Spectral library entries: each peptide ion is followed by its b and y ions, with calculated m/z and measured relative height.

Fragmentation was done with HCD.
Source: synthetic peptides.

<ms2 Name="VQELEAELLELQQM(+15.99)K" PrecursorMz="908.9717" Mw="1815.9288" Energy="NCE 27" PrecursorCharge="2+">
<mz_values>147.113 228.134 294.148 357.177 422.207 453.242 470.261 550.265 599.304 663.349 670.341 674.345 792.392 795.408 799.383 859.438 905.476 912.467 1018.560 1025.551 1147.603 1218.640 1267.678 1347.682 1395.737 1460.766 1523.795 1589.809</mz_values>
<intensity_values>80 969 220 999 290 70 320 470 220 599 210 10 859 40 310 50 779 330 529 180 480 679 60 539 20 290 10 380</intensity_values>
<ion>"y_1" "b_2" "y_2" "b_3" "y_3" "y_7^2" "b_4" "y_4" "b_5" "y_5" "b_6" "y_11^2" "y_6" "y_13^2" "b_7" "y_14^2" "y_7" "b_8" "y_8" "b_9" "y_9" "y_10" "b_11" "y_11" "b_12" "y_12" "b_13" "y_13"</ion>
</ms2>

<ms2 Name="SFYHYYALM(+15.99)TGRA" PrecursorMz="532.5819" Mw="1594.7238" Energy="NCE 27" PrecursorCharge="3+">
<mz_values>235.108 276.134 303.178 332.676 368.195 404.225 431.182 466.701 535.230 551.261 599.787 664.345 681.319 698.293 735.382 861.357 898.445 932.394 1045.478 1061.508</mz_values>
<intensity_values>100 110 240 180 30 849 40 90 100 999 70 240 200 250 100 210 40 899 210 70</intensity_values>
<ion>"b_2" "y_5^2" "y_3" "y_6^2" "y_7^2" "y_4" "b_6^2" "b_7^2" "b_4" "y_5" "y_10^2" "y_6" "y_11^2" "b_5" "y_7" "b_6" "y_8" "b_7" "b_8" "y_9"</ion>
</ms2>

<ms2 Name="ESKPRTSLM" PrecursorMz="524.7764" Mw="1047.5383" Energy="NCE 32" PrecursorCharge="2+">
<mz_values>150.058 217.082 263.142 393.709 416.739 450.251 460.255 607.323 704.376 786.410 832.471 899.495 919.503</mz_values>
<intensity_values>250 20 50 10 60 40 60 40 999 30 80 80 30</intensity_values>
<ion>"y_1" "b_2" "y_2" "b_7^2" "y_7^2" "b_8^2" "y_8^2" "y_5" "y_6" "b_7" "y_7" "b_8" "y_8"</ion>
</ms2>

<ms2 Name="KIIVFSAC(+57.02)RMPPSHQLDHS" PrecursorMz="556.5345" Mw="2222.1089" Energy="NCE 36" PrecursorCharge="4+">
<mz_values>106.050 242.186 243.109 355.270 358.136 368.672 454.339 471.220 509.241 538.308 590.600 599.278 603.828 623.623 652.354 661.010 661.317 736.337 768.346 811.862 823.369 885.396 920.422 934.930 1017.475</mz_values>
<intensity_values>932 466 866 200 333 200 67 266 133 133 333 200 133 200 67 67 266 133 200 466 67 999 133 400 200</intensity_values>
<ion>"y_1" "b_2" "y_2" "b_3" "y_3" "y_6^2" "b_4" "y_4" "y_9^2" "b_9^2" "y_15^3" "y_5" "b_10^2" "y_16^3" "b_11^2" "b_17^3" "y_17^3" "y_6" "y_13^2" "y_14^2" "y_7" "y_15^2" "y_8" "y_16^2" "y_9"</ion>
</ms2>

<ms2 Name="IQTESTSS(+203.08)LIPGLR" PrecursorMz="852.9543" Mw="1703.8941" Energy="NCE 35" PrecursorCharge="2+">
<mz_values>175.119 242.150 343.198 345.224 442.277 472.240 555.361 559.272 668.445 958.557 1045.589 1146.636 1233.668 1362.711 1463.759</mz_values>
<intensity_values>140 330 80 30 999 20 150 10 90 20 40 40 80 40 130</intensity_values>
<ion>"y_1" "b_2" "b_3" "y_3" "y_4" "b_4" "y_5" "b_5" "y_6" "y_7" "y_8" "y_9" "y_10" "y_11" "y_12"</ion>
</ms2>

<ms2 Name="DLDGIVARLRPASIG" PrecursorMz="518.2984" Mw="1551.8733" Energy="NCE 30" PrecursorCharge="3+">
<mz_values>229.118 344.145 520.322 576.864 605.375 662.888 682.886 719.430</mz_values>
<intensity_values>80 10 40 20 330 999 60 10</intensity_values>
<ion>"b_2" "b_3" "y_10^2" "y_11^2" "y_12^2" "y_13^2" "b_13^2" "y_14^2"</ion>
</ms2>

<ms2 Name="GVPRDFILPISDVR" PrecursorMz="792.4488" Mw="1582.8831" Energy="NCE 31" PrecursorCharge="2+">
<mz_values>175.119 274.187 410.251 525.278 598.345 686.383 714.404 785.430 799.467 898.515 912.551 1059.620 1108.651 1174.647 1310.710 1409.779</mz_values>
<intensity_values>110 999 20 60 40 80 90 40 50 90 20 60 10 40 599 20</intensity_values>
<ion>"y_1" "y_2" "b_4" "b_5" "b_11^2" "y_6" "y_12^2" "b_7" "y_7" "b_8" "y_8" "y_9" "b_10" "y_10" "b_12" "b_13"</ion>
</ms2>

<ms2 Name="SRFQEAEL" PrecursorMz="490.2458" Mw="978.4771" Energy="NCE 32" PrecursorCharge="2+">
<mz_values>132.102 244.140 260.137 261.145 324.659 391.209 519.267 648.310 719.347 848.390</mz_values>
<intensity_values>639 120 30 30 70 70 270 959 829 999</intensity_values>
<ion>"y_1" "b_2" "b_4^2" "y_2" "b_5^2" "b_3" "b_4" "b_5" "b_6" "b_7"</ion>
</ms2>

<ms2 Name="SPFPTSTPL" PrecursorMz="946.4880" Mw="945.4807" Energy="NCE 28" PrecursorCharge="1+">
<mz_values>185.092 229.155 330.202 332.160 429.213 530.261 615.335 617.293 718.341 762.403 815.393 859.456</mz_values>
<intensity_values>80 250 70 200 80 240 999 150 649 210 20 50</intensity_values>
<ion>"b_2" "y_2" "y_3" "b_3" "b_4" "b_5" "y_6" "b_6" "b_7" "y_7" "b_8" "y_8"</ion>
</ms2>

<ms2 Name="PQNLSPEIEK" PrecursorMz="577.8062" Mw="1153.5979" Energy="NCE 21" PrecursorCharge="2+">
<mz_values>147.113 226.119 276.155 340.162 389.239 453.246 529.280 540.278 615.335 702.367 766.373 815.451 879.457 929.494 1008.500 1057.552</mz_values>
<intensity_values>81 801 105 221 81 314 197 163 314 430 58 221 70 999 81 70</intensity_values>
<ion>"y_1" "b_2" "y_2" "b_3" "y_3" "b_4" "y_9^2" "b_5" "y_5" "y_6" "b_7" "y_7" "b_8" "y_8" "b_9" "y_9"</ion>
</ms2>

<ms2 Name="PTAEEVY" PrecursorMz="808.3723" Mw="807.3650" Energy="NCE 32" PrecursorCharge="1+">
<mz_values>182.081 199.108 270.145 281.150 399.187 528.230 627.298</mz_values>
<intensity_values>360 360 549 150 909 999 120</intensity_values>
<ion>"y_1" "b_2" "b_3" "y_2" "b_4" "b_5" "b_6"</ion>
</ms2>

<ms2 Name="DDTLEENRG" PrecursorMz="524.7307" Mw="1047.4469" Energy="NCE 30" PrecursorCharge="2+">
<mz_values>231.061 232.140 332.109 346.183 359.180 409.704 445.193 475.226 604.269 717.353 818.400</mz_values>
<intensity_values>250 20 310 140 40 20 30 360 999 460 190</intensity_values>
<ion>"b_2" "y_2" "b_3" "y_3" "y_6^2" "y_7^2" "b_4" "y_4" "y_5" "y_6" "y_7"</ion>
</ms2>

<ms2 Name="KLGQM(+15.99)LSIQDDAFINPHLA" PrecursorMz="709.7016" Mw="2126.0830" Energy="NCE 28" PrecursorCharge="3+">
<mz_values>203.139 242.186 287.655 332.692 340.198 344.197 387.713 406.227 437.251 444.255 508.284 551.294 565.797 574.302 620.801 623.311 658.829 664.378 687.386 732.364 774.418 811.446 882.483 887.502 997.510 1015.560 1112.537 1130.587 1240.596 1316.651 1463.720</mz_values>
<intensity_values>40 110 60 60 699 50 230 120 999 40 150 689 110 150 120 340 300 909 320 70 569 759 280 749 220 110 310 80 90 140 50</intensity_values>
<ion>"y_2" "b_2" "b_5^2" "y_6^2" "y_3" "b_6^2" "b_7^2" "y_7^2" "y_4" "b_8^2" "b_9^2" "y_5" "b_10^2" "b_5" "y_11^2" "b_11^2" "b_12^2" "y_6" "b_6" "b_13^2" "b_7" "y_7" "y_8" "b_8" "y_9" "b_9" "y_10" "b_10" "y_11" "b_12" "b_13"</ion>
</ms2>

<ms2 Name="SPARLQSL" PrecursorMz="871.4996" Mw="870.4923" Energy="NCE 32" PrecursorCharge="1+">
<mz_values>185.092 256.129 347.193 412.230 525.314 616.378 653.373 687.415 740.405 784.468</mz_values>
<intensity_values>250 237 118 999 460 197 276 92 408 131</intensity_values>
<ion>"b_2" "b_3" "y_3" "b_4" "b_5" "y_5" "b_6" "y_6" "b_7" "y_7"</ion>
</ms2>